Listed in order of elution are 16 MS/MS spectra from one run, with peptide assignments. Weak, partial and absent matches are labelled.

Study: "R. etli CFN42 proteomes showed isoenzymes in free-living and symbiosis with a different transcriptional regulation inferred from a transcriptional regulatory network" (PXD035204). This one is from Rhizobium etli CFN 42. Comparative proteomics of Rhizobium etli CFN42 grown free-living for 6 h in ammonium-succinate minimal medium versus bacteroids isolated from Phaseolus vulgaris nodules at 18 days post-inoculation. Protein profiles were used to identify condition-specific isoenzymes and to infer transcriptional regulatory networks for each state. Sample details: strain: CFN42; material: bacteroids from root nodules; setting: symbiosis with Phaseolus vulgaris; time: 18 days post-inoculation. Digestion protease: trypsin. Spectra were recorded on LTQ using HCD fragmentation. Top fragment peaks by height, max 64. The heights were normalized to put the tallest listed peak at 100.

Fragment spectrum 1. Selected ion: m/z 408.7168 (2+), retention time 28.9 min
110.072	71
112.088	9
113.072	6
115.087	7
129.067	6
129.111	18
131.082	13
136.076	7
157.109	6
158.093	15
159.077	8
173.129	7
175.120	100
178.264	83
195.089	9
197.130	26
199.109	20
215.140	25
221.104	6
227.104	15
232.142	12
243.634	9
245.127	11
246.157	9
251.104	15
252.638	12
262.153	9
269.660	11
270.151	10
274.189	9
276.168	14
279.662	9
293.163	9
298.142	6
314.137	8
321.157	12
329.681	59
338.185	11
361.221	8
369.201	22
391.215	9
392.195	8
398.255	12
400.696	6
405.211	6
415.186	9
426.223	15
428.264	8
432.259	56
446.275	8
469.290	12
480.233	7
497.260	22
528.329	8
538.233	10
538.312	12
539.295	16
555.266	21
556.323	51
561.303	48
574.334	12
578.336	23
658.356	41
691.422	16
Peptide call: GTPEAVSR
Estimated probability: 95%
Lower-ranked matches: none
Calculated monoisotopic mass: 815.4137 Da; Explained intensity: 34%; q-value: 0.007; Neutral mass: 815.419 Da
Explained peaks:
112.09	imm(R-NH3)
131.08	a2
157.11	y1-H2O
158.09	y1-NH3
159.08	b2
175.12	y1
245.13	y2-NH3
262.15	y2
298.14	internal-PEA
329.68	y6++
361.22	y3
432.26	y4
561.30	y5
658.36	y6

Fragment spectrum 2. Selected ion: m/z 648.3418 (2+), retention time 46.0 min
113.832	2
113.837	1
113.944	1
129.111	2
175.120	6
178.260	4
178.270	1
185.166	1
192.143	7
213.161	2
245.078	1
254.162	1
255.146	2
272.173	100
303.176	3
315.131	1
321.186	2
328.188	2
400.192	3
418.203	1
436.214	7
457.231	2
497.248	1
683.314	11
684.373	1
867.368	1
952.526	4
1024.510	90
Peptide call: ILDGERPQDPR
Estimated probability: 25%
Lower-ranked matches: other, probability 75%
Neutral mass: 1294.669 Da
Explained peaks:
175.12	y1
254.16	y2-H2O
255.15	y2-NH3
272.17	y2
497.25	y4-H2O
684.37	b6
1024.51	b9

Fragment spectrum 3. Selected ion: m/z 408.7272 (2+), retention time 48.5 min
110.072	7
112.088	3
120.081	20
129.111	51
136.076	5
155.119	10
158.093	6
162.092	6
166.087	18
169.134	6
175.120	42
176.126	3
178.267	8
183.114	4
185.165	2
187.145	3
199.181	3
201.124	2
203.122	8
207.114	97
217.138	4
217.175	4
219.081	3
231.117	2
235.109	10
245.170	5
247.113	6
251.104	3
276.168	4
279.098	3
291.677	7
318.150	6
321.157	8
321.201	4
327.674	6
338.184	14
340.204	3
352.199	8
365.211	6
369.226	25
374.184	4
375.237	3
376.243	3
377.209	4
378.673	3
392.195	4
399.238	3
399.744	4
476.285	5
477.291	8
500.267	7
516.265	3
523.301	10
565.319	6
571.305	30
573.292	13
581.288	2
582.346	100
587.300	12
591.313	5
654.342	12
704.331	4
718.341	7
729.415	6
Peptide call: unknown
Neutral mass: 815.440 Da
Part of the spectrum fits: VM(+15.99)AMPPR (2+, m/z 409.21): y1 175.12, b2 247.11, b3 318.15, y3 369.23, y4 500.27, y5 571.31, y6 718.34

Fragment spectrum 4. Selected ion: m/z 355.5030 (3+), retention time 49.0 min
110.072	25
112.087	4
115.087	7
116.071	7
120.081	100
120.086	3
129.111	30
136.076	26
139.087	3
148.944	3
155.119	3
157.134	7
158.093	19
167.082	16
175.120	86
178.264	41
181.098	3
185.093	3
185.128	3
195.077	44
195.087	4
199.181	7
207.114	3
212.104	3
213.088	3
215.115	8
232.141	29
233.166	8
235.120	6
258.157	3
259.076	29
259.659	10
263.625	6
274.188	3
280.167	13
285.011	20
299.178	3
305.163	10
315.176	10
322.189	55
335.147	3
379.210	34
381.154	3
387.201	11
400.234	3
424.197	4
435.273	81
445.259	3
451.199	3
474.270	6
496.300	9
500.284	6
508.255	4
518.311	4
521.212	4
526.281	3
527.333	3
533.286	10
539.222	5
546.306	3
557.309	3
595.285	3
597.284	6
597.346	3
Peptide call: GEHGASFFGR
Estimated probability: 75%
Lower-ranked matches: other, probability 25%
Neutral mass: 1063.487 Da
Explained peaks:
110.07	imm(H)
112.09	imm(R-NH3)
120.08	imm(F)
158.09	y1-NH3
175.12	y1
215.12	y2-NH3
232.14	y2
379.21	y3
381.15	b4
521.21	b6-H2O
526.28	y4
539.22	b6

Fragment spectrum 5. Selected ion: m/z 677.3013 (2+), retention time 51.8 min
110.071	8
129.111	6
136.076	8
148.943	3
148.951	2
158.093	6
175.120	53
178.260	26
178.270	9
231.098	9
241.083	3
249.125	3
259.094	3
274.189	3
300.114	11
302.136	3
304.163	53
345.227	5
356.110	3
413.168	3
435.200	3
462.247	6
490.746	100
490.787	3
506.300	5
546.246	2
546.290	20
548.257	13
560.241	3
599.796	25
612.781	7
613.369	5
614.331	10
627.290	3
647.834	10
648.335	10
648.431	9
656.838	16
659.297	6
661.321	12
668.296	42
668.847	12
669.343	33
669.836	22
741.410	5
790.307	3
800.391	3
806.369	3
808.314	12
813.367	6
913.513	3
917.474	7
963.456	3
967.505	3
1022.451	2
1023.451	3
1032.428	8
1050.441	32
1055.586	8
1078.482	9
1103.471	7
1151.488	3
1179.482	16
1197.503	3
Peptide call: EEDYRDLEER
Estimated probability: 98%
Lower-ranked matches: none
Calculated monoisotopic mass: 1352.5844 Da; Explained intensity: 58%; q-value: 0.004; Neutral mass: 1352.588 Da
Explained peaks:
136.08	imm(Y)
158.09	y1-NH3
175.12	y1
231.10	a2
241.08	b2-H2O
259.09	b2
304.16	y2
356.11	b3-H2O
435.20	internal-DYR
490.75	y7++
546.29	y4
548.26	y8++
612.78	y9++
661.32	y5
668.30	prec-H2O++
790.31	b6-H2O
800.39	y6-NH3
808.31	b6
963.46	y7-NH3
1022.45	a8
1023.45	a8 isotope
1032.43	b8-H2O
1050.44	b8
1078.48	y8-NH3
1151.49	a9
1179.48	b9

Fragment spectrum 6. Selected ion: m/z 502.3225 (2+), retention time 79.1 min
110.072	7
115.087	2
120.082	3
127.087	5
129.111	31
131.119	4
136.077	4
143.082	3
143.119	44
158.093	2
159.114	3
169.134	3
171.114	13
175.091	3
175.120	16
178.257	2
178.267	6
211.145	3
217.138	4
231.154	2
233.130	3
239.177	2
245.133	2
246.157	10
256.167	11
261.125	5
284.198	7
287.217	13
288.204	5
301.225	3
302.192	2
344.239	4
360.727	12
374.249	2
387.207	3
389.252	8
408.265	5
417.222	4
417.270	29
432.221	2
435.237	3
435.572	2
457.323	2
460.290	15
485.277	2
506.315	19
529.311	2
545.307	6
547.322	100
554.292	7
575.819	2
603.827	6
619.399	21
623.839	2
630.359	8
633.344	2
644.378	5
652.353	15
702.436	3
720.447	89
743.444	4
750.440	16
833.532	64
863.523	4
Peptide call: IGLFIATLR
Estimated probability: 70%
Lower-ranked matches: other, probability 30%
Neutral mass: 1002.630 Da
Explained peaks:
120.08	imm(F)
143.12	a2
158.09	y1-NH3
171.11	b2
175.12	y1
284.20	b3
288.20	y2
360.73	y6++
389.25	y3
408.27	y7-H2O++
417.27	y7++
460.29	y4
702.44	y6-H2O
720.45	y6
833.53	y7

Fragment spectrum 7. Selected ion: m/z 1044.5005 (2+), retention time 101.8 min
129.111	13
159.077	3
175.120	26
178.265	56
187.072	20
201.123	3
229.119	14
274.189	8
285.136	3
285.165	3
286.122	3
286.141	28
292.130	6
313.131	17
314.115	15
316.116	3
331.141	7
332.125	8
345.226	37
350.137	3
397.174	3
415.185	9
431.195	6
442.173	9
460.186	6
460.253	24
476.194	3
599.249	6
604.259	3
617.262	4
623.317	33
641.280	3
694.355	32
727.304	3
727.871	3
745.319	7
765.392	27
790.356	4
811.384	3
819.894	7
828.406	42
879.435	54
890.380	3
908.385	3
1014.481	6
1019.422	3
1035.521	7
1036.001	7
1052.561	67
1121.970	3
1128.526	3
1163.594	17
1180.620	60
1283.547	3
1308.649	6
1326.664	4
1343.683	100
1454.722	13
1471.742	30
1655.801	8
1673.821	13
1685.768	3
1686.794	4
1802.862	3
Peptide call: unknown
Neutral mass: 2086.986 Da

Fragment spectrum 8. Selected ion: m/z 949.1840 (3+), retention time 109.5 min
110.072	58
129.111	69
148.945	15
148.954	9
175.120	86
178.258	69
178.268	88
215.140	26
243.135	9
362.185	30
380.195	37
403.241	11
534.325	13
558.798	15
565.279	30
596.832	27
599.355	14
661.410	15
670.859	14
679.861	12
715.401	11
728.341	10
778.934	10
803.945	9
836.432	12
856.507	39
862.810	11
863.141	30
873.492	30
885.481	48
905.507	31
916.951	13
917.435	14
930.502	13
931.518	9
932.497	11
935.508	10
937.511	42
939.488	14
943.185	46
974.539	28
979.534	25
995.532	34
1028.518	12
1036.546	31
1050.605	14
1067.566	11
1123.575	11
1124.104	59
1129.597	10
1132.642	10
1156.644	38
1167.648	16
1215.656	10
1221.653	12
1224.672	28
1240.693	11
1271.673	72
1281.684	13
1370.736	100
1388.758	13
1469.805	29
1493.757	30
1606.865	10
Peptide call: ELLSRPPQDRPTAIAAASDQQAIGALR
Estimated probability: 90%
Lower-ranked matches: none
Calculated monoisotopic mass: 2844.5206 Da; Explained intensity: 33%; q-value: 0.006; Neutral mass: 2844.530 Da
Explained peaks:
175.12	y1
215.14	a2
243.14	b2
596.83	b10++
599.36	b5
778.93	y16++
856.51	y8
885.48	b17-H2O++
905.51	y18++
943.19	prec-H2O+++
995.53	b19++
1036.55	b9
1123.58	b21++
1124.10	y22++
1129.60	y11
1215.66	b23++
1271.67	y13

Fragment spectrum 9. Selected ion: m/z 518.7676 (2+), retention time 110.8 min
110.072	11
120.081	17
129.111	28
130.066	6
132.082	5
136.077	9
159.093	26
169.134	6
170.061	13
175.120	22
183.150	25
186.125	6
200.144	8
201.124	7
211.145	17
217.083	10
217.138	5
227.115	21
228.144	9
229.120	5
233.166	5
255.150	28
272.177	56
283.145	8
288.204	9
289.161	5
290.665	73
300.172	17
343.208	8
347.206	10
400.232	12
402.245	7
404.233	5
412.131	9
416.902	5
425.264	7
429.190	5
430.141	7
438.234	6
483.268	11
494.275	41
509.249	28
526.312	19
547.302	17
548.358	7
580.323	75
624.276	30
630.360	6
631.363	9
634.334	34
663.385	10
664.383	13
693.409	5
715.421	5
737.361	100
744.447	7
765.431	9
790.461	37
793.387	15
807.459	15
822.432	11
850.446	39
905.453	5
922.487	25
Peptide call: WLLDNGYR
Estimated probability: 90%
Lower-ranked matches: none
Calculated monoisotopic mass: 1035.5138 Da; Explained intensity: 29%; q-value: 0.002; Neutral mass: 1035.521 Da
Explained peaks:
136.08	imm(Y)
159.09	imm(W)
175.12	y1
272.18	a2
300.17	b2
509.25	y4
624.28	y5
737.36	y6
850.45	y7

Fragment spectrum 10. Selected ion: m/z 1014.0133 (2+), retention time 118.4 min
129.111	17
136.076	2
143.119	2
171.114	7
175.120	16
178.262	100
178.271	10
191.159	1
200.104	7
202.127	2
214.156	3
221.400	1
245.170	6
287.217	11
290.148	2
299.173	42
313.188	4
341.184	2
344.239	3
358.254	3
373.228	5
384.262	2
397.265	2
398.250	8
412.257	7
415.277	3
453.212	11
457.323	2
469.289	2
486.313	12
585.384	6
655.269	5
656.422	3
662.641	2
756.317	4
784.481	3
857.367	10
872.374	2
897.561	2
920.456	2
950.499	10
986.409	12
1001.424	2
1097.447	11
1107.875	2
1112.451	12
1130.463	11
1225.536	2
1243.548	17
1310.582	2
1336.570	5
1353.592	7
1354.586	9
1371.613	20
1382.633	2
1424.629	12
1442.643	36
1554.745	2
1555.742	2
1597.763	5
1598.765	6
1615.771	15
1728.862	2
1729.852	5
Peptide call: no reliable match
Neutral mass: 2026.012 Da

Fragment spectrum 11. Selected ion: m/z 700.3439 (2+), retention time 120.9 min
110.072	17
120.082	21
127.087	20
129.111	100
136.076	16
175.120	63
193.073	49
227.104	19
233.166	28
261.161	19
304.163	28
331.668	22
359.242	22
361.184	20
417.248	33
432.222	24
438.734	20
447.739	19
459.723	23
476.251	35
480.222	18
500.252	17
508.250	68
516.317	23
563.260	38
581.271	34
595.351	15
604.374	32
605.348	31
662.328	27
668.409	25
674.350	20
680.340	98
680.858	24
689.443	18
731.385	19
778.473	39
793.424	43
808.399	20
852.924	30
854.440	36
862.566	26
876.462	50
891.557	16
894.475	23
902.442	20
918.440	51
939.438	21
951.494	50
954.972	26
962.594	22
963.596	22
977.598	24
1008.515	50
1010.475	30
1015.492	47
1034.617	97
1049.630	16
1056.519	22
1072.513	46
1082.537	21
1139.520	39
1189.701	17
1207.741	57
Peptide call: IFEAMQSGDFVR
Estimated probability: 85%
Lower-ranked matches: other, probability 15%
Calculated monoisotopic mass: 1398.6602 Da; Explained intensity: 19%; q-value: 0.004; Neutral mass: 1398.673 Da
Explained peaks:
120.08	imm(F)
175.12	y1
233.17	a2
261.16	b2
331.67	y6-H2O++
662.33	y6-H2O
680.34	y6
808.40	y7
939.44	y8
1010.48	y9
1139.52	y10
Probably mixed in: HGGEVTVLTMGPPM(+15.99)AEDALR (3+, m/z 699.68): y3 359.24, b5 480.22, b6 581.27, y6 674.35, b8 793.42, b9 894.48, y8 918.44, y9 1015.49, y10 1072.51, b11 1082.54

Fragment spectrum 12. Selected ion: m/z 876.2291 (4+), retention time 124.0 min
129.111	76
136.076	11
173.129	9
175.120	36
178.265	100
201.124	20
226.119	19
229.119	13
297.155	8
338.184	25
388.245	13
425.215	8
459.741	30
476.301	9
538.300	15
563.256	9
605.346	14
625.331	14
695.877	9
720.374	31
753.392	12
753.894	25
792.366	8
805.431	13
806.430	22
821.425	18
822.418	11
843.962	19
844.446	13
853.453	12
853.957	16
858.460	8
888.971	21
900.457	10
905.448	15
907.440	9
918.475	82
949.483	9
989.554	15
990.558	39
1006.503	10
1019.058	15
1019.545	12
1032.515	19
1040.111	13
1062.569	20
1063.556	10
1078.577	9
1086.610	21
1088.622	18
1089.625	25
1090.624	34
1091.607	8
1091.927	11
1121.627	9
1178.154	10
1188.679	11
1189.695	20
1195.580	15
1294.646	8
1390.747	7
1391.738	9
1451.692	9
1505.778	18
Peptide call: unassigned
Neutral mass: 3500.887 Da

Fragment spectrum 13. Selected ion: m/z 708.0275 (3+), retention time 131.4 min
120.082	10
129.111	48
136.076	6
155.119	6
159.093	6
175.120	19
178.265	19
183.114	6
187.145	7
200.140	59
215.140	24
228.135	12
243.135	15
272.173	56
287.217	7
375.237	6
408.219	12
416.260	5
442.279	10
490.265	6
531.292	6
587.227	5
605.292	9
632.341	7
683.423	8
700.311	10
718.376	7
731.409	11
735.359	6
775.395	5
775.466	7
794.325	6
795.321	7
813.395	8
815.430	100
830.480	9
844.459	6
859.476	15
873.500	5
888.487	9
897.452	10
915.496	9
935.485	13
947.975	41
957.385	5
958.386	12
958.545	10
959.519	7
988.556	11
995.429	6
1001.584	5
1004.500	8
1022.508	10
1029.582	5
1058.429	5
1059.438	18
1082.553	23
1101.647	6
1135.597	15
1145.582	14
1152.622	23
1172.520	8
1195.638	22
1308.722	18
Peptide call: not identified
Neutral mass: 2121.061 Da

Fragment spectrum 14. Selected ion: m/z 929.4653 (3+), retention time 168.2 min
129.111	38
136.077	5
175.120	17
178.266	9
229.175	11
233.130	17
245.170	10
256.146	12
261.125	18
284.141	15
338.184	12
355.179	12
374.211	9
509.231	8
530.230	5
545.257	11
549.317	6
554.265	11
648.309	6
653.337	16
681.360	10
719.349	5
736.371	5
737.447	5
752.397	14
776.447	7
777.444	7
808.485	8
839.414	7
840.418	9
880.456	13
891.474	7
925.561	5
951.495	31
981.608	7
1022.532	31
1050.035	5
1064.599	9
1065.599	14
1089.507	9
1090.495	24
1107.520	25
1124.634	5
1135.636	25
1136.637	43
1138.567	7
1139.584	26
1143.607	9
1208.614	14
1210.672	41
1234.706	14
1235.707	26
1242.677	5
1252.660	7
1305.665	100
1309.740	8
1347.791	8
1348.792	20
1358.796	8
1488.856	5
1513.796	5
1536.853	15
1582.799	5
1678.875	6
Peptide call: unknown
Neutral mass: 2785.374 Da

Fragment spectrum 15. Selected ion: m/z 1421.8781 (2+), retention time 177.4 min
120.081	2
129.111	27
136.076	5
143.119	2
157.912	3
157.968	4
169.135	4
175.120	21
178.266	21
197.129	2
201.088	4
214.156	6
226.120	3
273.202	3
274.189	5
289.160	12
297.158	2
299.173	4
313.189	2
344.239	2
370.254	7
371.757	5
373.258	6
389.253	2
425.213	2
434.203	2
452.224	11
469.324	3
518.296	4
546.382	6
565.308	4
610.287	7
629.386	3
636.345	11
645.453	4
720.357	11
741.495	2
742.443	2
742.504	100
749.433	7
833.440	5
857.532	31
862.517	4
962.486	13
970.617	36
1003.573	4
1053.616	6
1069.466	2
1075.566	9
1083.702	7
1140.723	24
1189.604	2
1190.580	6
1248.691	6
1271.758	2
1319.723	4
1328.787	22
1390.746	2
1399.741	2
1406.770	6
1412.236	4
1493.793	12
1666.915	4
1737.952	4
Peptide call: no peptide assigned
Neutral mass: 2841.742 Da

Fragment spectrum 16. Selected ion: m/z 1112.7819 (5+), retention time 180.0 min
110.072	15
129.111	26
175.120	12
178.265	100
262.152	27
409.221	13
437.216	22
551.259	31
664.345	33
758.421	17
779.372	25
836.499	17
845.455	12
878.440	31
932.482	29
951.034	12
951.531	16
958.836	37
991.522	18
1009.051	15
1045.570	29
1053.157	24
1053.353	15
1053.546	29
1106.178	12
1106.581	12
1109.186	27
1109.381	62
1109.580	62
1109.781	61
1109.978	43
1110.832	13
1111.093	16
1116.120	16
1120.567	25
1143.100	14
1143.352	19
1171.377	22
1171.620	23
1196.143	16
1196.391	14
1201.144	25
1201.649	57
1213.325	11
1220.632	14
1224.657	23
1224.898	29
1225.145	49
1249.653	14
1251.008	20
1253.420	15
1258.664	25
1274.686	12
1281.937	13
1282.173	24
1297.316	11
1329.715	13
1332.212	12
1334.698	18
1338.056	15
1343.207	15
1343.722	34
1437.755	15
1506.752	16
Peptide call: no reliable match
Neutral mass: 5558.873 Da